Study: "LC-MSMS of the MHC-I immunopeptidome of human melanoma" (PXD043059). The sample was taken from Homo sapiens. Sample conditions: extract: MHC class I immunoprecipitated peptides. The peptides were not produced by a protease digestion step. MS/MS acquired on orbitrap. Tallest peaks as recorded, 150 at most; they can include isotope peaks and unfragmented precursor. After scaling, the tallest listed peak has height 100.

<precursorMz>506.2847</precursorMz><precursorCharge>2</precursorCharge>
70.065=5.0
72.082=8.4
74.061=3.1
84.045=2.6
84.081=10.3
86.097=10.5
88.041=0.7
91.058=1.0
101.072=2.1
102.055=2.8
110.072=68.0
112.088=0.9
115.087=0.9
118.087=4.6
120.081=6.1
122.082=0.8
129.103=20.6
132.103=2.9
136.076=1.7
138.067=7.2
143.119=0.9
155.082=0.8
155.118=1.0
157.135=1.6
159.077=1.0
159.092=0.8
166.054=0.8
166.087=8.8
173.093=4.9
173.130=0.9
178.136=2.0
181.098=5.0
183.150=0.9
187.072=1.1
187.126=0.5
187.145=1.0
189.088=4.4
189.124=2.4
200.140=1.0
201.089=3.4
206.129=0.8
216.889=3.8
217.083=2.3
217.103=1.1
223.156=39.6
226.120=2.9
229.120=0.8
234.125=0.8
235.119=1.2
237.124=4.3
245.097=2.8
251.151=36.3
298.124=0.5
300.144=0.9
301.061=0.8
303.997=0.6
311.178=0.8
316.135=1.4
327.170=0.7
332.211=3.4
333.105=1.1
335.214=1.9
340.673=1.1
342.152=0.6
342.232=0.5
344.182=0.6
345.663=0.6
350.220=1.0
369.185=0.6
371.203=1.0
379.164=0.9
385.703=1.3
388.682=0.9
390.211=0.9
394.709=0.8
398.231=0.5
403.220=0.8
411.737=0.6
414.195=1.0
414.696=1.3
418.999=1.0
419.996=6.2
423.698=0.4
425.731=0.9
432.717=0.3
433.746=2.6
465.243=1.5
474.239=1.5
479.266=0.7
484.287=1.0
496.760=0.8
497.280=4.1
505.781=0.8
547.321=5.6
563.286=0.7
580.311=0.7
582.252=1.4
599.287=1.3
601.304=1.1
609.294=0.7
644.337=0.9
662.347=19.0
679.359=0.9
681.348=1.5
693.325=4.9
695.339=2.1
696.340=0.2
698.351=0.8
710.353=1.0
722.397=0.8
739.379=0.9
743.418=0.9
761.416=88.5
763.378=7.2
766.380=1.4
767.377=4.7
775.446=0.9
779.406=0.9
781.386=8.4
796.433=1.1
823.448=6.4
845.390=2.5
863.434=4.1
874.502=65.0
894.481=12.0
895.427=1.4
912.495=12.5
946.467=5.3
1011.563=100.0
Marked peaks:
118.087	y1 +V
189.124	y2 +A
547.321	y5 +RTT
662.347	y6 +D
761.416	y7 +V
874.502	y8 +L
251.151	b2 +HL
350.220	b3 +V
465.243	b4 +D
311.178	b5 2+ +R
722.397	b6 +T
823.448	b7 +T
894.481	b8 +A
644.337	y6-H2O
332.211	b3-H2O
403.220	b7-H2O 2+
223.156	a2
497.280	p-H2O 2+
1011.563	p
155.082	internal-TA-H2O
173.093	internal-TA
371.203	internal-VDR
484.287	internal-LVDR
72.082	immonium V
74.061	immonium T
86.097	immonium L/I
88.041	immonium D
110.072	immonium H
112.088	immonium R-NH3
ID: HLVDRTTAV, probability 0.99
PTMs: none | Formula: C43H74N14O14 | Theoretical neutral mass: 1010.5509 Da | Bond coverage: 8 of 8 | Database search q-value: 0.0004 | From protein: Dedicator of cytokinesis protein 1 (DOCK1, Q14185) | Position in protein: 401-409 | Species: Homo sapiens | Order not shown by the fragments: none
Probably mixed in: M(+15.99)PADTNKAF, 2+, precursor 505.74. Ions: y1 166.087, y2 237.124, b2 245.097, b3 316.135, y4 479.266, y5 580.311, y6 695.339, y7 766.380, b8 845.390, y8 863.434